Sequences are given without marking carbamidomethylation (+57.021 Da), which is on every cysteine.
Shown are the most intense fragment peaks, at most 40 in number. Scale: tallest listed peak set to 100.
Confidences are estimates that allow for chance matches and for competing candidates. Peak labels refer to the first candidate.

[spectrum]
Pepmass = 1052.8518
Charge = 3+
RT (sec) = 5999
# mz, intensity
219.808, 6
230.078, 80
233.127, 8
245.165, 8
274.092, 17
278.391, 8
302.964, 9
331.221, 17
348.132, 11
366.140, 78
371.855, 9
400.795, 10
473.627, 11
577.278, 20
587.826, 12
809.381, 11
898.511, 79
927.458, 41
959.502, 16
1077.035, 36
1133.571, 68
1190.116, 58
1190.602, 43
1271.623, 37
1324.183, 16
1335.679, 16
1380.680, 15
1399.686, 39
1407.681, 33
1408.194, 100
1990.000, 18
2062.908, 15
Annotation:
230.08,b2
331.22,y2
577.28,y9(2+)
1077.04,y17(2+)
1133.57,y18(2+)
1190.12,y19(2+)
1271.62,y20(2+)
1335.68,y21(2+)
1407.68,y23(2+)
1408.19,y23(2+) M+1
Potential peptides:
  DNIGSQYLLNWCVQIAKGMNYLEDRR (confidence 90%)
Mods: only the fixed ones
Backbone bonds with an ion: 9 of 25
From protein: Epidermal growth factor receptor (EGFR, P00533)
Location: 807-832
Organism: Homo sapiens

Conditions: Species sampled: Homo sapiens. Experimental condition: material: cells; genotype: EGFR S1039A; extract: EGFR immunoprecipitate; method: AP-MS, Q Exactive. The enzyme used for digestion was trypsin. Fragmentation was carried out by HCD.